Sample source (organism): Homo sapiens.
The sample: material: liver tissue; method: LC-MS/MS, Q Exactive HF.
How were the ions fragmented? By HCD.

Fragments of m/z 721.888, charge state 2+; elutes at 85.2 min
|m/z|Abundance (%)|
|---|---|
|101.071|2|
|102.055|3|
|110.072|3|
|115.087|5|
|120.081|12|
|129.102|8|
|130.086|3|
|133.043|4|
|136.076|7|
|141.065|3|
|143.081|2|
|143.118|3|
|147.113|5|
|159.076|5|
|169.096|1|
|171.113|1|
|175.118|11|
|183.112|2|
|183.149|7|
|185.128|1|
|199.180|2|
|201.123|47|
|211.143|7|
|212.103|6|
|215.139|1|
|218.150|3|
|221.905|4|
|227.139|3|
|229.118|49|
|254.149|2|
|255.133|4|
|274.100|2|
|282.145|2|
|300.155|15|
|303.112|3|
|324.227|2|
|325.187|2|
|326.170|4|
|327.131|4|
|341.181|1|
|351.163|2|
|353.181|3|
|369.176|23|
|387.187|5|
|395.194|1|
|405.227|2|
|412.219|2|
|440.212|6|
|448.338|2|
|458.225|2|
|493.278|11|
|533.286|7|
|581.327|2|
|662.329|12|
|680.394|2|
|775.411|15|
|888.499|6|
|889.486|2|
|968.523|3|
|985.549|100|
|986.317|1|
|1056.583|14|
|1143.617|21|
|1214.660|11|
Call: N[Deamidated]LASAPLLEQVMR (secure)
Chemical formula: C62H107N17O20S
Calculated monoisotopic mass: 1441.7599 Da
Bond coverage: 10 of 12
From protein: Sterol 26-hydroxylase, mitochondrial (CYP27A1, Q02318)
Residues: 107-119
Species: Homo sapiens
Neutral mass: 1441.761 Da
Order not shown by the fragments: N1-L2, V11-M12
Ions assigned: 175.118 [y1], 405.227 [y3], 533.286 [y4], 662.329 [y5], 775.411 [y6], 888.499 [y7], 985.549 [y8], 493.278 [y8^2+], 1056.583 [y9], 1143.617 [y10], 1214.660 [y11], 229.118 [b2], 300.155 [b3], 387.187 [b4], 458.225 [b5], 968.523 [y8-NH3], 282.145 [b3-H2O], 369.176 [b4-H2O], 440.212 [b5-H2O], 201.123 [a2], 141.065 [int AS-H2O], 159.076 [int AS], 169.096 [int AP], 183.149 [int PL-CO], 185.128 [int LA], 211.143 [int PL], 324.227 [int PLL], 581.327 [int PLLEQ], 680.394 [int PLLEQV], 101.071 [immonium Q], 102.055 [immonium E]